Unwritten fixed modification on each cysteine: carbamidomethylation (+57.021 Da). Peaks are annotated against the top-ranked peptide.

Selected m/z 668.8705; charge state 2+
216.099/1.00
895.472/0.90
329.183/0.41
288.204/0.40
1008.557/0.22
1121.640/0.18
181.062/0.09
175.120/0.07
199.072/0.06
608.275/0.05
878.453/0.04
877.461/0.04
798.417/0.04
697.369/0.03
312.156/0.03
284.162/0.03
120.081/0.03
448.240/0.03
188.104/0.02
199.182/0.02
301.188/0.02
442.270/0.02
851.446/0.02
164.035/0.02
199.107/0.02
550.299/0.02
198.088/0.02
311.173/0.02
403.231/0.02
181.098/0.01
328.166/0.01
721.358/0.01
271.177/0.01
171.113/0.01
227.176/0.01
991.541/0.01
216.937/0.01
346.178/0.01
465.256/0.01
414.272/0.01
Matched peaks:
- 175.120: y(1)
- 288.204: y(2)
- 403.231: y(3)
- 550.299: y(4)
- 697.369: y(5)
- 798.417: y(6)
- 895.472: y(7)
- 448.240: y(7)++
- 1008.557: y(8)
- 1121.640: y(9)
- 216.099: b(2)
- 329.183: b(3)
- 442.270: b(4)
- 271.177: y(2)-NH3
- 877.461: y(7)-H2O
- 198.088: b(2)-H2O
- 199.072: b(2)-NH3
- 311.173: b(3)-H2O
- 312.156: b(3)-NH3
- 188.104: a(2)
- 301.188: a(3)
- 414.272: a(4)
- 171.113: PT-CO internal
- 181.098: PT-H2O internal
- 199.107: PT internal
- 199.182: IL-CO internal
- 227.176: IL internal
- 328.166: PTF-H2O internal
- 346.178: PTF internal
- 608.275: PTFFD internal
- 721.358: PTFFDI internal
- 120.081: imm(F)
Putative peptide: SQILPTFFDIR
Certainty: very high, 99%
Mods: none | Elemental formula: C63H97N15O17 | Monoisotopic mass: 1335.7187 Da | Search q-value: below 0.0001 | Neutral mass: 1335.726 Da | Residues whose order the peaks leave open: S1-Q2

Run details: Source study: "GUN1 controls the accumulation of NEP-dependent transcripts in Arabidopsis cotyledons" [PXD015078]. The sample comes from Arabidopsis thaliana. Sample conditions: strain: Col-0; genotype: wild type; material: seedlings (cotyledons); treatment: none (no lincomycin); time: 6 days after sowing; extract: soluble protein fraction. For digestion, trypsin was used. The mass spectrometer was Q Exactive.